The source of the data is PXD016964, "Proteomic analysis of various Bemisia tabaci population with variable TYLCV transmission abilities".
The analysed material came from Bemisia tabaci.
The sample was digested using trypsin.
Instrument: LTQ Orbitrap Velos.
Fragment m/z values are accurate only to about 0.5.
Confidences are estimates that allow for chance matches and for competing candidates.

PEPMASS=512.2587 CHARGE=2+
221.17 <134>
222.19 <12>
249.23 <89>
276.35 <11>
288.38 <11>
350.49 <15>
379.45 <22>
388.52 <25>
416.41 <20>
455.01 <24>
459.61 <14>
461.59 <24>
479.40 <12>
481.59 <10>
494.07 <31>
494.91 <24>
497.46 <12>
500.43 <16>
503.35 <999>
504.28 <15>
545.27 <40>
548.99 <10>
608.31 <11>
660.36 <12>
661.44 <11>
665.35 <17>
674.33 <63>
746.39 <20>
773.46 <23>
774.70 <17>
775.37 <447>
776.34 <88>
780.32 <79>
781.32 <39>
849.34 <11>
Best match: TFTEEQLR
Match confidence: very strong
Monoisotopic mass: 1022.5033 Da; Error: -0.4 ppm; Matched intensity: 80%; Bonds covered: 4 of 7; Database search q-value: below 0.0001; Protein match: Calponin-homology (CH) domain-containing protein (BEMITA_LOCUS2284, A0A9P0A3S2); Residues: 130-137; Neutral mass: 1022.503 Da; Residues the ladder does not order: T1-F2, Q6-R8
Annotated peaks:
221.17: a2+
249.23: b2+
379.45: y6-H2O++
388.52: y6++
416.41: y3+
503.35: p-H2O++
545.27: y4+
674.33: y5+
775.37: y6+
776.34: y6+ 13C